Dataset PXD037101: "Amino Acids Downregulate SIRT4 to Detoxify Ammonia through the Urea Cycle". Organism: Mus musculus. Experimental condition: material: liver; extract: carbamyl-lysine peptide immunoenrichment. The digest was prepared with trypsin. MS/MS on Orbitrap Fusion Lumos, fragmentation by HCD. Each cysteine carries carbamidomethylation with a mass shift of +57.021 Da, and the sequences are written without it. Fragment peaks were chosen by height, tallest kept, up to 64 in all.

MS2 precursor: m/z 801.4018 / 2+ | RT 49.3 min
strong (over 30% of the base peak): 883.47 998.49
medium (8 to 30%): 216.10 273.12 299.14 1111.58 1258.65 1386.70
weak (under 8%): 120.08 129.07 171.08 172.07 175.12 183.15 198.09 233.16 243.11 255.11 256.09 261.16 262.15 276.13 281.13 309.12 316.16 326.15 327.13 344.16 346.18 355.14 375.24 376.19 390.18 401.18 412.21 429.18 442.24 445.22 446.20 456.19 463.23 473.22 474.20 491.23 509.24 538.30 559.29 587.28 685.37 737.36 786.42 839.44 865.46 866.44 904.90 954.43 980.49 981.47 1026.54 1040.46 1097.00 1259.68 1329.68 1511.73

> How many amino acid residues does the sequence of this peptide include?
The peptide has 14 residues.

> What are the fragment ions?
175.12 -> y1 +R | 262.15 -> y2 +S | 375.24 -> y3 +L | 538.30 -> y4 +Y | 685.37 -> y5 +F | 786.42 -> y6 +T | 883.47 -> y7 +P | 442.24 -> y7^2+ | 998.49 -> y8 +D | 1111.58 -> y9 +I | 1258.65 -> y10 +F | 1329.68 -> y11 +A | 1386.70 -> y12 +G | 216.10 -> b2 +TN | 273.12 -> b3 +G | 344.16 -> b4 +A | 491.23 -> b5 +F | 865.46 -> y7-18 | 866.44 -> y7-17 | 980.49 -> y8-18 | 981.47 -> y8-17 | 198.09 -> b2-18 | 255.11 -> b3-18 | 256.09 -> b3-17 | 326.15 -> b4-18 | 327.13 -> b4-17 | 473.22 -> b5-18 | 474.20 -> b5-17 | 587.28 -> b6-17 | 316.16 -> a4 | 463.23 -> a5 | 129.07 -> GA internal | 172.07 -> NG internal | 233.16 -> FI-28 internal | 243.11 -> NGA internal | 261.16 -> FI internal | 276.13 -> GAF internal | 346.18 -> PTF internal | 376.19 -> FID internal | 390.18 -> NGAF internal | 509.24 -> PTFY internal | 120.08 -> imm F

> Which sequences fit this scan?
- TNGAFIDPTFYLSR [0.99]

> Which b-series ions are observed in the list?
b2, b3, b4 and b5.

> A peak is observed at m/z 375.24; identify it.
The peak at m/z 375.24 belongs to y3, i.e. the last 3 residues (LSR), charge 1+.